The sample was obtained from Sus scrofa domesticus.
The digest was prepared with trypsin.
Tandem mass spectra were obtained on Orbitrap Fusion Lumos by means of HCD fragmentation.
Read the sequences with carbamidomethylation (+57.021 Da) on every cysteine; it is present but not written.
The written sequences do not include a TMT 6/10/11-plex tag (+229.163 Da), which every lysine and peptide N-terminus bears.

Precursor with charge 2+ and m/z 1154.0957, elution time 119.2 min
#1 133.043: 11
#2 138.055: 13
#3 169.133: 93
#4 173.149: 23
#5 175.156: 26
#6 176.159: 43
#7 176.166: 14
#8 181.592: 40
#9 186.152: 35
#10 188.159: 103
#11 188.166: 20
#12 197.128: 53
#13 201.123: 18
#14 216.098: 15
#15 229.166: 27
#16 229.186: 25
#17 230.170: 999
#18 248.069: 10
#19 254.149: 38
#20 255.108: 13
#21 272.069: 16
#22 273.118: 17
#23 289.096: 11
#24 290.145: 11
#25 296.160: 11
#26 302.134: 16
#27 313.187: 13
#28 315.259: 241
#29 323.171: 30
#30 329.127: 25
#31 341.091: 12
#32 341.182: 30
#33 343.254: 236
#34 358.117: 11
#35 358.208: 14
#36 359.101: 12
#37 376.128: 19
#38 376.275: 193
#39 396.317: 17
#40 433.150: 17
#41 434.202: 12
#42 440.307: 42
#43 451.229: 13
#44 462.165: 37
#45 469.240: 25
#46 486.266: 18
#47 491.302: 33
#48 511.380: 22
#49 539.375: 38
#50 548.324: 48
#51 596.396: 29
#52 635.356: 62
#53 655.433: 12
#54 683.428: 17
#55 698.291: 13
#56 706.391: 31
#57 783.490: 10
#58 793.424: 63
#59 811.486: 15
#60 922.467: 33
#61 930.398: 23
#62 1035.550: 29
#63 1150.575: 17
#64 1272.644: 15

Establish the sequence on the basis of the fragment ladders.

Converting the precursor at m/z 1154.0957 (2+) to neutral mass gives 2306.177 Da.

y series read C-terminus first; origin at water plus a proton (19.018):
y1 376.275: +357.257 = K(+229.16)
y2 491.302: +115.027 = D
y3 548.324: +57.022 = G
y4 635.356: +87.032 = S
y5 706.391: +71.035 = A
y6 793.424: +87.033 = S
y7 922.467: +129.043 = E
y8 1035.550: +113.083 = L/I
y9 1150.575: +115.025 = D
How far from the last y ion to MH+? 1156.61 = an unread stretch

Reading the b ions from the N-terminus, with a proton (1.007) as the start:
b1 343.254: +342.247 = L/I with the terminal +229.16
b2 440.307: +97.053 = P
b3 539.375: +99.068 = V
b4 596.396: +57.021 = G
b5 683.428: +87.032 = S
b6 811.486: +128.058 = Q
b 1272.644: +461.158 = an unread stretch

Given the precursor mass, the b ion at 811.486 and the y ion at 1150.575 break bonds that are 346.13 apart: an unread stretch

What the steps support is LPVGSQ[346.13 Da]DLESASGDK; they leave the rest open. Read L as L or I.

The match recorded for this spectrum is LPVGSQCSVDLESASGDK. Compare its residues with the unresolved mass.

Gap 346.13 -> C(+57.02)SV (346.131)
Whole peptide: calculated 2306.183 Da, measured 2306.177.

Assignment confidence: 0.99
Peak annotations:
imm C(cam): 133.043
int ASG: 216.098
cleaved tag: 230.170
int PVG: 254.149
int GSQ-H2O: 255.108
int GSQ: 273.118
int SVD: 302.134
a1: 315.259
int PVGS: 341.182
b1: 343.254
int SQC-H2O: 358.117
int SQC: 376.128
y1: 376.275
int GSQC: 433.150
b2: 440.307
int CSVD: 462.165
int PVGSQ: 469.240
y2: 491.302
a3: 511.380
b3: 539.375
y3: 548.324
b4: 596.396
y4: 635.356
a5: 655.433
b5: 683.428
y5: 706.391
a6: 783.490
y6: 793.424
b6: 811.486
y7: 922.467
y8: 1035.550
y9: 1150.575
b10: 1272.644